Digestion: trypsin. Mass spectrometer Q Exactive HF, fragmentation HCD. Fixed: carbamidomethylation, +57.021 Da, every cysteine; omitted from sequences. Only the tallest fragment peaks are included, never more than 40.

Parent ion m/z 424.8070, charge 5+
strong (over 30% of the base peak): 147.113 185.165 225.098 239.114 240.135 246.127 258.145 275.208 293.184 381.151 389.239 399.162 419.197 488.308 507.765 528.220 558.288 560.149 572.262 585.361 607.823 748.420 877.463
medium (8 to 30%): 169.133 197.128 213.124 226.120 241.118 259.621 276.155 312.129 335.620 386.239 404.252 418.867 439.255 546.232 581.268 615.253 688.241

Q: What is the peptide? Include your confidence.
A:
1) SHSSFSCLVTHEGSTVEKK	99%

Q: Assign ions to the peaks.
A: 225.098 = b2 | 147.113 = y1 | 558.288 = y10²⁺ | 240.135 = int EK-H2O | 507.765 = y9²⁺ | 258.145 = int EK | 381.151 = b4-H2O | 607.823 = y11²⁺ | 877.463 = y8 | 748.420 = y7 | 275.208 = y2 | 528.220 = b5-H2O | 399.162 = b4 | 239.114 = int TH | 546.232 = b5 | 386.239 = y3-H2O | 312.129 = b3 | 404.252 = y3 | 615.253 = b6-H2O

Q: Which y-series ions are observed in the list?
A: y1, y2, y3, y7, y8, y9, y10 and y11.

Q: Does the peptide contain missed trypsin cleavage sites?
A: Cleavage did not occur after K18; the total is 1.